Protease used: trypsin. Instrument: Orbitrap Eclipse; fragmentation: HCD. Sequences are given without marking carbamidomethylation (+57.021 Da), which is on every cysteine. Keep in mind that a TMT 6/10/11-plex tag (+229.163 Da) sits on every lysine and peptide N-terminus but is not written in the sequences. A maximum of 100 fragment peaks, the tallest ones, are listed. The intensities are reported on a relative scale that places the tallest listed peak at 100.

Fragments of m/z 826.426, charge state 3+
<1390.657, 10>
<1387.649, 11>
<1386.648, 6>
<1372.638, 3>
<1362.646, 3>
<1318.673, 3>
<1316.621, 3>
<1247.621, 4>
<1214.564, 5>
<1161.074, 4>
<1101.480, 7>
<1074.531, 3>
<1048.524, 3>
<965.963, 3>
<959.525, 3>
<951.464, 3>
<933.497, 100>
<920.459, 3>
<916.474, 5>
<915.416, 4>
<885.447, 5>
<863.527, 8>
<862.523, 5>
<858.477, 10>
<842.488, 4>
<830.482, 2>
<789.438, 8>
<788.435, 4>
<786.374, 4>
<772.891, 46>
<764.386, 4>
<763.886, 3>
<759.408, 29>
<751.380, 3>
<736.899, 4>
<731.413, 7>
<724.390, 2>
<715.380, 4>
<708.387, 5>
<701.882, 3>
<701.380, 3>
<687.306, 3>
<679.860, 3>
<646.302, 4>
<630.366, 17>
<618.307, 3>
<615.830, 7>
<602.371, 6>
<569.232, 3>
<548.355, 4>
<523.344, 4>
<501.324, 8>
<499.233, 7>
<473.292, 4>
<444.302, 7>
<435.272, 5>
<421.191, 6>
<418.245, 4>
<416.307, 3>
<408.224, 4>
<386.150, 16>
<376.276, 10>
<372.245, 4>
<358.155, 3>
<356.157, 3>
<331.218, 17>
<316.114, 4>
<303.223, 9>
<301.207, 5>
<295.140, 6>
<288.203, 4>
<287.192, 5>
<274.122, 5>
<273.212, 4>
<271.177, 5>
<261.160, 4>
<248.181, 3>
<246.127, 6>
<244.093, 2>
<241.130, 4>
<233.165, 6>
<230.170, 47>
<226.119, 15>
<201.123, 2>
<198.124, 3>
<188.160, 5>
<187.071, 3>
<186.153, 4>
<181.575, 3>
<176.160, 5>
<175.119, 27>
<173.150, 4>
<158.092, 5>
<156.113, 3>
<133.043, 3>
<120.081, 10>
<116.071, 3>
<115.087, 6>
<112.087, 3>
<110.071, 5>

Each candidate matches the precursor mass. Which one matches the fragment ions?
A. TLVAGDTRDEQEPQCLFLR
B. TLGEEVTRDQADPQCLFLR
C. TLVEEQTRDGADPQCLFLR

Option B, TLGEEVTRDQADPQCLFLR. How many b and y ions does each candidate match? 10 for A, 21 for B and 14 for C.

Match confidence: 0.99
Fragment annotation: 933.50 is y7; 230.17 is tag ion; 772.89 is b12(2+); 759.41 is b5; 175.12 is y1; 630.37 is b4; 331.22 is b1; 386.15 is internal-PQC; 226.12 is internal-PQ; 120.08 is imm. F; 858.48 is b6; 303.22 is a1; 501.32 is b3; 731.41 is a5; 444.30 is b2; 615.83 is b9(2+); 499.23 is internal-PQCL; 602.37 is a4; 233.17 is internal-LF-CO; 246.13 is internal-CL-CO; 421.19 is internal-CLF; 271.18 is y2-NH3; 158.09 is y1-NH3; 274.12 is internal-CL; 916.47 is y7-NH3; 708.39 is y5; 435.27 is y3; 885.45 is b14(2+); 715.38 is b11(2+); 288.20 is y2; 418.25 is y3-NH3; 316.11 is internal-GEE; 646.30 is internal-PQCLF; 1247.62 is y10; 261.16 is internal-LF; 548.36 is y4; 764.39 is b12-H2O(2+) 13C; 187.07 is internal-GE; 679.86 is b10(2+); 133.04 is imm. C(cam); 959.53 is b7; 198.12 is internal-PQ-CO; 763.89 is b12-H2O(2+); 416.31 is a2; 1362.65 is y11; 1048.52 is y8; 112.09 is imm. R-NH3; 244.09 is internal-DQ; 830.48 is a6; 201.12 is internal-VT